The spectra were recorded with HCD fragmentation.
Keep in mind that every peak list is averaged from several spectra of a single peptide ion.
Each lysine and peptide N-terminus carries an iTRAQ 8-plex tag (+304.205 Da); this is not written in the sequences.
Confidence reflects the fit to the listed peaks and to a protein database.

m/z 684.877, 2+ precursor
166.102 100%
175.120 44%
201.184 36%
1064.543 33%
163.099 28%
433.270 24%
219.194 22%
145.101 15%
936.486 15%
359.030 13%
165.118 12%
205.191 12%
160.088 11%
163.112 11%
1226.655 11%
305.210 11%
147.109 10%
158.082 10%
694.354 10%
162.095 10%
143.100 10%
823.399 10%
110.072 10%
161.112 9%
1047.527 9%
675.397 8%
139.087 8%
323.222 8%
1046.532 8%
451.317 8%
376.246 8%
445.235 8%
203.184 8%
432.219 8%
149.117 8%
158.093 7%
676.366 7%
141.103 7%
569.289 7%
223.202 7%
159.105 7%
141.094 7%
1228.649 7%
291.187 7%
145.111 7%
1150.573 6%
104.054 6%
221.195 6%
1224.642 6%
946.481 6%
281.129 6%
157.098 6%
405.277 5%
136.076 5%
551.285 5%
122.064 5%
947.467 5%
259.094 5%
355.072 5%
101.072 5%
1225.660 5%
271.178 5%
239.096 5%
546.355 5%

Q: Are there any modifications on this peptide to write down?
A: No, none.

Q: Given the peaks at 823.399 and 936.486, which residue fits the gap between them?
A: That is a gap of 113.087, so it matches leucine or isoleucine (L/I) (residue mass 113.084).

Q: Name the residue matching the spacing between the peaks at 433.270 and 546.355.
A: Observed 113.085, residue mass 113.084, matched to leucine or isoleucine (L/I).

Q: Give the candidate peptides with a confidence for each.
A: QIEMSTSLR
Confidence: 99%

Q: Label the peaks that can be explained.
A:
175.120,y1
433.270,b1
936.486,y8
305.210,whole tag
694.354,y6
823.399,y7
675.397,b3
158.093,y1-NH3
676.366,precursor-NH3²⁺
104.054,immonium M
405.277,a1
101.072,immonium Q
271.178,y2-NH3
546.355,b2

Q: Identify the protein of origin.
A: Anaerobic glycerol-3-phosphate dehydrogenase subunit C (glpC, P0A996), residues 375 to 383.

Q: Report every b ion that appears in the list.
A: b1, b2 and b3.

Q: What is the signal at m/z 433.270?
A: The peak at m/z 433.270 belongs to b1, i.e. the first residue (Q), charge 1+.

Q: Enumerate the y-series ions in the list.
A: y1, y6, y7 and y8.